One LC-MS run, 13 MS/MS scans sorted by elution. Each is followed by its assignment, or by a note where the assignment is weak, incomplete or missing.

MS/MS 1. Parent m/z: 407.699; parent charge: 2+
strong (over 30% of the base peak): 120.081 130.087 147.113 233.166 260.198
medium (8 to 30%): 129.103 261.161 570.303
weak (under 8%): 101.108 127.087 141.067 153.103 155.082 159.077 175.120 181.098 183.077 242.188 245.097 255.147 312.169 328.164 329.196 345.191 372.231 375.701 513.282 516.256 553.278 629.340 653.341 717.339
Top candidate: PM[+15.9949]GPSGPR
Conf.: 90%
Other possibilities: none close
Matched intensity: 9%
Cleavages seen: 5 of 7
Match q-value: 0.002
Organism: Homo sapiens
Annotated peaks:
570.303,y6
653.341,y7-CH4SO
181.098,b2-CH4SO
513.282,y5
717.339,y7
245.097,b2
175.120,y1
329.196,y3
375.701,precursor-CH4SO²⁺
255.147,y2-NH3
312.169,y3-NH3
553.278,y6-NH3

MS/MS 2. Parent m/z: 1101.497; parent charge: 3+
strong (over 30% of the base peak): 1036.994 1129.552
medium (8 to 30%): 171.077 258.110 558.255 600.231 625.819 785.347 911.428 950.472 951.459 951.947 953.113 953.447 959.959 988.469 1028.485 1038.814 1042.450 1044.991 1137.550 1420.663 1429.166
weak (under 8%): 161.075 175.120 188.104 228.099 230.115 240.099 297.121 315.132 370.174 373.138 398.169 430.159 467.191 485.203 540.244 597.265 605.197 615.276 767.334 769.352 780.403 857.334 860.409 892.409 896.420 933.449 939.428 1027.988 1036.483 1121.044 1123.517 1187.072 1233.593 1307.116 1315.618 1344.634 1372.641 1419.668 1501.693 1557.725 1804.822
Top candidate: GMP[+15.9949]GSP[+15.9949]GGP[+15.9949]GSDGKPGPP[+15.9949]GSQGESGRP[+15.9949]GPP[+15.9949]GPSGPR
Conf.: 30%
Other possibilities: none close
Annotated peaks:
1036.994,y22²⁺
1129.552,y24²⁺
950.472,y10
258.110,P[+15.9949]GS internal
1038.814,y34³⁺
171.077,P[+15.9949]G internal
959.959,y20²⁺
988.469,y21²⁺
1429.166,y31²⁺
1028.485,y22-NH3²⁺
558.255,P[+15.9949]GSDGK internal
625.819,y13²⁺
1420.663,y31-NH3²⁺
911.428,y19²⁺
240.099,P[+15.9949]GS-H2O internal
1315.618,y28²⁺
1804.822,y19-NH3
1121.044,y24-NH3²⁺
373.138,P[+15.9949]GSD internal
228.099,P[+15.9949]GG internal
780.403,y8
1419.668,y15-NH3
430.159,P[+15.9949]GSDG internal
1557.725,y34²⁺
540.244,PP[+15.9949]GSQG internal
485.203,P[+15.9949]GSP[+15.9949]GG internal
1233.593,y13-NH3
1372.641,y30²⁺
933.449,y10-NH3
175.120,y1
315.132,QGE internal
398.169,P[+15.9949]GGP[+15.9949]G internal
1187.072,y25²⁺
1027.988,y22-H2O²⁺
1307.116,y28-NH3²⁺
161.075,a2
297.121,QGE-H2O internal

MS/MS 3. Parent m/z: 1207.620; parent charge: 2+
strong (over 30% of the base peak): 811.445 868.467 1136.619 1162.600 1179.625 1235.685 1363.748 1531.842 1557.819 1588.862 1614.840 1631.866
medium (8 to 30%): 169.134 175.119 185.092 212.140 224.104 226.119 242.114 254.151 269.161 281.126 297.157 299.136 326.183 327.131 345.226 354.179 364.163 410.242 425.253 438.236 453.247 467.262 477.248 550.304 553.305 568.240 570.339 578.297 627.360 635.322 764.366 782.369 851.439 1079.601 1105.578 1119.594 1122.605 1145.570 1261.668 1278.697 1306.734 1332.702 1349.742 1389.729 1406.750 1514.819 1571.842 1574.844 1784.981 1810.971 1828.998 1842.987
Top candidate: GETGPSGPVGPAGAVGPRGPSGPQ[+0.9840]GIR isolated at M+1
Conf.: 90%
Other possibilities: none close
Matched intensity: 45%
Cleavages seen: 9 of 26
Organism: Homo sapiens
Annotated peaks:
1179.625,y12
1162.600,y12-NH3
1614.840,y18-NH3
1631.866,y18
1557.819,y17-NH3
1574.844,y17
851.439,y9-H2O
242.114,GPS internal
1389.729,y15-NH3
175.119,y1
1261.668,y13-NH3
1105.578,y11-NH3
1122.605,y11
1406.750,y15
1278.697,y13
224.104,GPS-H2O internal
226.119,GPA internal
764.366,b9-H2O
299.136,GPSG internal
453.247,PAGAVG internal
568.240,b7-H2O
345.226,y3
1810.971,y20-NH3
1332.702,y14-NH3
297.157,PAGA internal
327.131,b4-H2O
254.151,GPV internal
782.369,b9
1349.742,y14
438.236,PSGPV internal

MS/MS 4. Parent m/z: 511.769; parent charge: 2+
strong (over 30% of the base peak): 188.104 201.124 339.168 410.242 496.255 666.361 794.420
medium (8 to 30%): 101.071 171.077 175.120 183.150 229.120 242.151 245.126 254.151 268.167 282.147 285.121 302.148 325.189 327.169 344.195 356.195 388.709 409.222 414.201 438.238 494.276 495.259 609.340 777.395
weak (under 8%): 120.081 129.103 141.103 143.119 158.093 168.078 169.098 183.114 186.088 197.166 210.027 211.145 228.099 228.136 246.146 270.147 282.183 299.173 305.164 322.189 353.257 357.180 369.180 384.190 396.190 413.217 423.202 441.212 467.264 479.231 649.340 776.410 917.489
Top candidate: N[+0.9840]LQGISSFR
Conf.: 99%
Other possibilities: none close
Matched intensity: 63%
Cleavages seen: 7 of 8
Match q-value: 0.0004
Organism: Homo sapiens
Annotated peaks:
201.124,a2
666.361,y6
339.168,b3-H2O
496.255,y4
794.420,y7
388.709,y7-H2O²⁺
777.395,y7-NH3
242.151,LQ internal
229.120,b2
609.340,y5
101.071,imm. Q
409.222,y3
175.120,y1
414.201,b4
299.173,LQG internal
120.081,imm. F
322.189,y2
186.088,QG internal
305.164,y2-NH3
357.180,b3
776.410,y7-H2O
479.231,y4-NH3
396.190,b4-H2O
158.093,y1-NH3
649.340,y6-NH3

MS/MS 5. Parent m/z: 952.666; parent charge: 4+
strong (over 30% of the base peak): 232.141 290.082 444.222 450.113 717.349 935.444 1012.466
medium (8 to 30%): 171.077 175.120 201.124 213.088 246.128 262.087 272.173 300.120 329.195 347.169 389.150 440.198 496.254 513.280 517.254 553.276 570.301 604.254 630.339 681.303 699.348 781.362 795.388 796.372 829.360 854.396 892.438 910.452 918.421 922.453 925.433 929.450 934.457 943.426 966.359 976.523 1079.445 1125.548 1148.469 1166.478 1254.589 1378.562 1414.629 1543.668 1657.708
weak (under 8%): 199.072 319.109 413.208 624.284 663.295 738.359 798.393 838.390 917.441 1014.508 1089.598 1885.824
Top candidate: C[+57.0215]EC[+57.0215]PPGHQLSPN[+0.9840]ISAC[+57.0215]IDINEC[+57.0215]ELSAHLC[+57.0215]PN[+0.9840]GR
Conf.: 95%
Other possibilities: none close
Matched intensity: 53%
Cleavages seen: 20 of 32
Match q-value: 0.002
Organism: Homo sapiens
Annotated peaks:
232.141,y2
444.222,y4
290.082,b2
450.113,b3
1012.466,y9
854.396,y7
604.254,y5
262.087,a2
213.088,PN[+0.9840] internal
925.433,y8
1657.708,y14
1414.629,y12
1125.548,y10
347.169,y3
1166.478,b10
1079.445,b9
389.150,C[+57.0215]ID internal
175.120,y1
1254.589,y11
966.359,b8
1148.469,b10-H2O
201.124,LS internal
1378.562,b12
1543.668,y13
300.120,SPN[+0.9840] internal
630.339,PPGHQL internal
517.254,PPGHQ internal
829.360,y14²⁺
319.109,SAC[+57.0215] internal
1885.824,y16
413.208,LSPN[+0.9840] internal

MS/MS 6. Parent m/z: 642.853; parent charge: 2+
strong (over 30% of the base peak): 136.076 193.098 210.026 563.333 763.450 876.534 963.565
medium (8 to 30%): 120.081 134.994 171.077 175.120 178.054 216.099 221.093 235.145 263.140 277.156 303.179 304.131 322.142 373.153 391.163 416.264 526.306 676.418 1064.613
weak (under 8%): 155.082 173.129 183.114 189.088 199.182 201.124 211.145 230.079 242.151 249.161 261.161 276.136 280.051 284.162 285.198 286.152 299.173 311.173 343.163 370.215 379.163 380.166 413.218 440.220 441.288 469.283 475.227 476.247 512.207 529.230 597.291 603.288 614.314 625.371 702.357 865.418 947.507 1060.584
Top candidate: GYTSLSLFLQR
Conf.: 99%
Other possibilities: none close
Matched intensity: 64%
Cleavages seen: 9 of 10
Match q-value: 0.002
Organism: Homo sapiens
Annotated peaks:
763.450,y6
193.098,a2
963.565,y8
136.076,imm. Y
876.534,y7
563.333,y4
1064.613,y9
676.418,y5
221.093,b2
175.120,y1
416.264,y3
391.163,b4-H2O
120.081,imm. F
171.077,TS-H2O internal
322.142,b3
304.131,b3-H2O
303.179,y2
242.151,LQ internal
201.124,SL internal
173.129,SL-CO internal
286.152,y2-NH3
189.088,TS internal
261.161,LF internal
183.114,SL-H2O internal

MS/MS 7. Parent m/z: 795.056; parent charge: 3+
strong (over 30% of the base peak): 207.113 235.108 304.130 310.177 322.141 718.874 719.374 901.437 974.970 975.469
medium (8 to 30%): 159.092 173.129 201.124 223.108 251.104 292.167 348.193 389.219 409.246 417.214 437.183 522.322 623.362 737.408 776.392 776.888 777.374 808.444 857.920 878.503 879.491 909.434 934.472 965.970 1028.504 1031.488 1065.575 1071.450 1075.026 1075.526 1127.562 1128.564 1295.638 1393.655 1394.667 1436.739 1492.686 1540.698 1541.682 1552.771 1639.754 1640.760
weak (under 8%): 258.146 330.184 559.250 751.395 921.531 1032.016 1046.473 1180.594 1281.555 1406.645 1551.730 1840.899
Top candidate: AYSLFSYN[+0.9840]TQGRDN[+0.9840]ELLVYK
Conf.: 65%
Other possibilities: AYSLFSYN[+0.9840]TQ[+0.9840]GRDNELLVYK, probability 35%
Organism: Homo sapiens
Annotated peaks, assuming the first:
207.113,a2
310.177,y2
975.469,y16²⁺ 13C
304.130,b3-H2O
235.108,b2
322.141,b3
719.374,y12²⁺ 13C
718.874,y12²⁺
901.437,y15²⁺
974.970,y16²⁺
173.129,SL-CO internal
1075.526,y18²⁺ 13C
776.888,y13²⁺ 13C
409.246,y3
223.108,YS-CO internal
201.124,SL internal
417.214,b4-H2O
776.392,y13²⁺
1075.026,y18²⁺
251.104,YS internal
857.920,y14²⁺
348.193,SLF internal
879.491,y7
1436.739,y12
965.970,y16-H2O²⁺
292.167,y2-H2O
330.184,SLF-H2O internal

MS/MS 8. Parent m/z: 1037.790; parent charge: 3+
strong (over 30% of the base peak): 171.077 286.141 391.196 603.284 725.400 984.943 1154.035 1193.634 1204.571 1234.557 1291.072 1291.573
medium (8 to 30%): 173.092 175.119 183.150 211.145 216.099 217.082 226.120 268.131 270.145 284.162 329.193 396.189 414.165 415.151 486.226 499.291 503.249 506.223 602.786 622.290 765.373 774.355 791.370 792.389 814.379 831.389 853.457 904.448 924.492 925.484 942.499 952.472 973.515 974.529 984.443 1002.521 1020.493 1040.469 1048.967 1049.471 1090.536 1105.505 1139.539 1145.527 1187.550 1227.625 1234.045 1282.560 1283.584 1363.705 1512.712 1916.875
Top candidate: TN[+0.9840]TNVNC[+57.0215]PIEC[+57.0215]FMPLDVQADREDSRE
Conf.: 65%
Other possibilities: TNTN[+0.9840]VNC[+57.0215]PIEC[+57.0215]FMPLDVQADREDSRE, probability 20%
Organism: Homo sapiens
Annotated peaks, assuming the first:
391.196,y3
1154.035,y19²⁺
1291.573,y21²⁺ 13C
1291.072,y21²⁺
984.943,y16²⁺ 13C
603.284,y10²⁺ 13C
1204.571,y10
765.373,y13²⁺
1049.471,y17²⁺ 13C
602.786,y10²⁺
1512.712,y13-NH3
984.443,y16²⁺
1234.045,y20²⁺
1048.967,y17²⁺
1187.550,y10-NH3
1105.505,y9
791.370,y6
1282.560,y21-NH3²⁺
414.165,b4-H2O
415.151,b4-NH3
774.355,y6-NH3
1145.527,y19-NH3²⁺
217.082,b2
506.223,y4
396.189,y6²⁺

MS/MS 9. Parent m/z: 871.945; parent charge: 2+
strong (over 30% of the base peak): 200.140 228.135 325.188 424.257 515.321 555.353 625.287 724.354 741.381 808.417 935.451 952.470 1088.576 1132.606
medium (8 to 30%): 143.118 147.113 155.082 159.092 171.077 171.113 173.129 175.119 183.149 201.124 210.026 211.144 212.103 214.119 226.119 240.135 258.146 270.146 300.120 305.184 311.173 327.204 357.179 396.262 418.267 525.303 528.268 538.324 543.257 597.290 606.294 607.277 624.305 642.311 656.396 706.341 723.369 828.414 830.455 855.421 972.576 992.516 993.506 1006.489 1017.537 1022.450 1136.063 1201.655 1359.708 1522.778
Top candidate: DQGPNVC[+57.0215]ALQ[+0.9840]QILGTK
Conf.: 30%
Other possibilities: DQGPNVC[+57.0215]ALQQ[+0.9840]ILGTK, probability 20%
Annotated peaks, assuming the first:
1132.606,y10
147.113,y1
418.267,y4
972.576,y9
305.184,y3

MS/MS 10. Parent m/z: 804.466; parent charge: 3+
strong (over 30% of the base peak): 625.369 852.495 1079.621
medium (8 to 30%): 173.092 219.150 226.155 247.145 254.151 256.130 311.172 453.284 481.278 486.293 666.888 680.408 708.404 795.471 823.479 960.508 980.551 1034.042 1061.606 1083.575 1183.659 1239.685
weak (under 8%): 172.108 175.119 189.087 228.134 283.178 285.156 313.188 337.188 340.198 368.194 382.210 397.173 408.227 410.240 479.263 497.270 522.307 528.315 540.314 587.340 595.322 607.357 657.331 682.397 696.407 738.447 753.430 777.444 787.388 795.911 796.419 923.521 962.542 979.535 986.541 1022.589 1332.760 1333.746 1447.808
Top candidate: AAGLGGLGVGGLGVPGVGGLGGIPPAAAAK
Conf.: 90%
Other possibilities: none close
Matched intensity: 56%
Cleavages seen: 14 of 29
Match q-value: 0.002
Organism: Homo sapiens
Annotated peaks:
625.369,y7
852.495,y10
1079.621,b14
666.888,y16²⁺
311.172,GVPG internal
1061.606,b14-H2O
254.151,GVP internal
980.551,b13
795.471,y9
481.278,PGVGGL internal
368.194,PGVGG internal
172.108,a3
408.227,PPAAA internal
923.521,b12
337.188,PPAA internal
528.315,y6
522.307,b7-H2O
313.188,b4
479.263,PPAAAA internal
696.407,b9
540.314,b7
962.542,b13-H2O
1332.760,b17
753.430,b10
228.134,GLG internal
738.447,y8
285.156,GLGG internal
1022.589,y12
382.210,PAAAA internal

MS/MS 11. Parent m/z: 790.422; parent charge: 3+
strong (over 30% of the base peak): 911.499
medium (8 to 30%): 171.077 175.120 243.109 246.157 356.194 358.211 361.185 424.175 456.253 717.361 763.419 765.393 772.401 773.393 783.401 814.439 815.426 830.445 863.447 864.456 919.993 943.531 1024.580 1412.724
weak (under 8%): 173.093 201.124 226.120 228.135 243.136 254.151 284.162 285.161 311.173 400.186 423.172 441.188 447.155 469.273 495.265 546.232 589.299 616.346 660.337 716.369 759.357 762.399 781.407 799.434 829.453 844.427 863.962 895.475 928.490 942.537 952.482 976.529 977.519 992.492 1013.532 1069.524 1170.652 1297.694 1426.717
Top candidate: NQILNLTTDNANILLQIDN[+0.9840]AR isolated at M+1
Conf.: 45%
Other possibilities: NQILNLTTDN[+0.9840]ANILLQIDN[+0.9840]AR, probability 25%; NQILN[+0.9840]LTTDNANILLQIDN[+0.9840]AR, probability 15%
Organism: Homo sapiens
Annotated peaks, assuming the first:
246.157,y2
830.445,y7
243.109,b2
943.531,y8
356.194,b3
717.361,y6
361.185,y3
175.120,y1
589.299,y5
1013.532,b9
469.273,b4
1170.652,y10

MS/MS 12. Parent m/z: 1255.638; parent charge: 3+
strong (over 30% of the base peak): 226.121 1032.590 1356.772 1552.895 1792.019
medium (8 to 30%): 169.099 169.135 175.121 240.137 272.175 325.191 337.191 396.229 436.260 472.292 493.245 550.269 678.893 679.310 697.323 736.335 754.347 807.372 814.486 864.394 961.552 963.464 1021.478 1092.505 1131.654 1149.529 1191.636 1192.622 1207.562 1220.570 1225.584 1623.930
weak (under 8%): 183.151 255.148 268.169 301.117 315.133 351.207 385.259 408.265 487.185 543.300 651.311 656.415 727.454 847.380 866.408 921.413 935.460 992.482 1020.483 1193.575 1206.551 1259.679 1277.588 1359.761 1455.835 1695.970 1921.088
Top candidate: DGQEGPIGPP[+15.9949]GPQGEQGVEGAPAAPVPQVAFSAALSLPR
Conf.: 65%
Other possibilities: none close
Annotated peaks:
1356.772,y13
1552.895,y15
1792.019,y18
226.121,PQ internal
1032.590,y10
240.137,APA internal
1131.654,y11
169.099,AP internal
961.552,y9
325.191,VPQ internal
679.310,b7-H2O
814.486,y8
272.175,y2
736.335,b8-H2O
1623.930,y16
697.323,b7
754.347,b8
337.191,PAAP internal
472.292,y4
678.893,y13²⁺
550.269,PP[+15.9949]GPQG internal
493.245,PP[+15.9949]GPQ internal
396.229,PQVA internal
436.260,PAAPV internal
175.121,y1
1021.478,b11
255.148,y2-NH3
656.415,y6
727.454,y7
301.117,b3
268.169,GPI internal
385.259,y3
487.185,b5
1455.835,y14
315.133,GQE internal
543.300,PQVAF internal

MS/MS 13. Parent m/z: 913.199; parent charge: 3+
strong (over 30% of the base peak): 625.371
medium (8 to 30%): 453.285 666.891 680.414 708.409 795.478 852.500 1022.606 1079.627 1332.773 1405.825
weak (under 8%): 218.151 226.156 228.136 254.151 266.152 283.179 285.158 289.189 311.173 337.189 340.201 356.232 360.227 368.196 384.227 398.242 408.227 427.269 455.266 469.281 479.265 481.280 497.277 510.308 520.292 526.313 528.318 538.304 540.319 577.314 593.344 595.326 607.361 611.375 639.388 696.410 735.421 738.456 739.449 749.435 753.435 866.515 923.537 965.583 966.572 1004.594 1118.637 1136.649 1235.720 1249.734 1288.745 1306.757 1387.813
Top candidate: GLVGAAGLGGLGVGGLGVPGVGGLGGIPPAAAAK
Conf.: 99%
Other possibilities: none close
Matched intensity: 78%
Cleavages seen: 24 of 33
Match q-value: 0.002
Organism: Homo sapiens
Annotated peaks:
625.371,y7
852.500,y10
666.891,y16²⁺
1332.773,y16
1079.627,b14
1022.606,b13
795.478,y9
1405.825,b18
481.280,PGVGGL internal
254.151,GVP internal
1136.649,b15
311.173,GVPG internal
1306.757,b17
408.227,PPAAA internal
337.189,PPAA internal
528.318,y6
479.265,PPAAAA internal
1387.813,b18-H2O
368.196,PGVGG internal
753.435,b10
738.456,y8
923.537,b12
965.583,y11
360.227,y4
285.158,GLGG internal
639.388,b8
266.152,PPA internal
866.515,b11
735.421,b10-H2O
469.281,b6
398.242,b5
1288.745,b17-H2O
1004.594,b13-H2O
289.189,y3
1235.720,y15
1118.637,b15-H2O
696.410,b9
218.151,y2
540.319,y13²⁺
228.136,VGA internal
1249.734,b16

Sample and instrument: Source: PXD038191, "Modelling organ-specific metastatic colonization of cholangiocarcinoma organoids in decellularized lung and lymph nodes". The specimen is from Homo sapiens. Sample details: material: decellularized lung tissue. The proteins had been digested by trypsin. Mass spectrometer: Orbitrap Fusion Lumos. Fragmentation method: HCD.